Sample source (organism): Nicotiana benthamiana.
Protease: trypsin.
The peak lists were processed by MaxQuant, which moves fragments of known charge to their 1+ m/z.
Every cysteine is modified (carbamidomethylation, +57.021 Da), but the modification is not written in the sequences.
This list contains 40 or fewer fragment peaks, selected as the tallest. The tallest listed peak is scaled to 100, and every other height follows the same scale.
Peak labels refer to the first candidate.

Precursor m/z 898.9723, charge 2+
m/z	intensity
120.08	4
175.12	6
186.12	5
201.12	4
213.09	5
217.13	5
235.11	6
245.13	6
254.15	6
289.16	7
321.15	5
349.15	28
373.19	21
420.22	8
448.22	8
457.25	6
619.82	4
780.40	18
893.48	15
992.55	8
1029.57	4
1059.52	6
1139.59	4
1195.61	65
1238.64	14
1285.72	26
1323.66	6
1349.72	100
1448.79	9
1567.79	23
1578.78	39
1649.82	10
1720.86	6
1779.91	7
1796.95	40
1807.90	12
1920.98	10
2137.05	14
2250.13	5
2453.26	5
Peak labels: 175.12 is y_1 +R, 780.40 is y_8, 893.48 is y_9 +L, 992.55 is y_10 +V, 1139.59 is y_11 +M(+15.99), 1349.72 is y_13 +PL, 1448.79 is y_14 +V, 235.11 is b_2 +SF, 349.15 is b_3 +N, 448.22 is b_4 +V, 1285.72 is y_13-CH4SO, 321.15 is a_3, 420.22 is a_4, 457.25 is internal VPLM(+15.99), 120.08 is F immonium
Possible sequences:
  SFNVPLM(+15.99)VLGGGGYTIR: high
Formula: C81H129N21O23S | Mass error: +0.5 ppm | Share of listed intensity explained: 43% | Bond coverage: 8 of 16 | Neutral mass: 1795.930 Da | Order not fixed by the main ion series: S1-F2, P5-L6, G10-I16